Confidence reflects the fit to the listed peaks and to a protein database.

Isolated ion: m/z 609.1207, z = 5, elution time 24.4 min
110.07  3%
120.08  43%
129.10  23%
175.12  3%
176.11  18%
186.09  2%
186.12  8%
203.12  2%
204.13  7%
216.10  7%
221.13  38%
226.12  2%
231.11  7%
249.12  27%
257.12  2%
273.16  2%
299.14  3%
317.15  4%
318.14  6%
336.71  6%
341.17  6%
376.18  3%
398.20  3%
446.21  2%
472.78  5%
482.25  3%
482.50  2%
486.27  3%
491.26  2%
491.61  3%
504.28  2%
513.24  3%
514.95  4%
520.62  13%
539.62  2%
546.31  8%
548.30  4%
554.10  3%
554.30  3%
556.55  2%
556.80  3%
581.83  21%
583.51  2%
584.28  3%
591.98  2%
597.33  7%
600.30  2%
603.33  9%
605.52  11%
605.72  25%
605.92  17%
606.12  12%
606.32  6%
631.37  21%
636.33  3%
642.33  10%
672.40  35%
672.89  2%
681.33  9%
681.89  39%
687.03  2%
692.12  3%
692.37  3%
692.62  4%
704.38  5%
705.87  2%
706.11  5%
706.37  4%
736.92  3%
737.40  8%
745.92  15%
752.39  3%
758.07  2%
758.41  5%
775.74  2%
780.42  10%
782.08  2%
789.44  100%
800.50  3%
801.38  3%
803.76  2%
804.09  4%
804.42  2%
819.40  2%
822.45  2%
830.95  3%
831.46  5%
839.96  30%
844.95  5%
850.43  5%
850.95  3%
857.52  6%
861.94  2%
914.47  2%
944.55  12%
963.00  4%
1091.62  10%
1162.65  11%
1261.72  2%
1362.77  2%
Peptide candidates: {"EFKVEADIGKPQIAYRETITAPAHGDGK": "90%"}
Formula: C135H213N37O43
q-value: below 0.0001
Protein: Elongation factor G (fusA, B2UMU2)
Protein positions: 491-518
Taxon: Akkermansia muciniphila
Precursor neutral mass: 3040.567 Da
Identified fragments: 110.07: imm H, 120.08: imm F, 129.10: y1-H2O, 186.12: y2-H2O, 204.13: y2, 249.12: a2, 257.12: y5²⁺, 341.17: y7²⁺, 376.18: y4, 486.27: b4-H2O, 504.28: b4, 513.24: y5, 584.28: y6, 605.52: p-H2O⁵⁺, 605.72: p-NH3⁵⁺, 605.92: p-NH3⁵⁺ isotope, 606.12: p-NH3⁵⁺ 2nd isotope, 606.32: p-NH3⁵⁺ 3rd isotope, 642.33: y18³⁺, 681.33: y7, 801.38: b7-H2O, 803.76: y23³⁺, 804.09: y23³⁺ isotope, 819.40: b7, 850.43: y16²⁺, 914.47: y17²⁺, 963.00: y18²⁺
Probable second peptide in the scan: FTSQTVAFSGKPSVTIR/3 at m/z 609.33, with 175.12: y1, 672.40: y6, 800.50: y7, 857.52: y8, 944.55: y9, 1091.62: y10, 1162.65: y11, 1362.77: y13

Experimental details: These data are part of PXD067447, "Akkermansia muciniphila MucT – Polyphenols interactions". Taxonomy: Akkermansia muciniphila ATCC BAA-835. Protease: trypsin. Peptides were fragmented with HCD and the spectra were recorded on Orbitrap Exploris 480.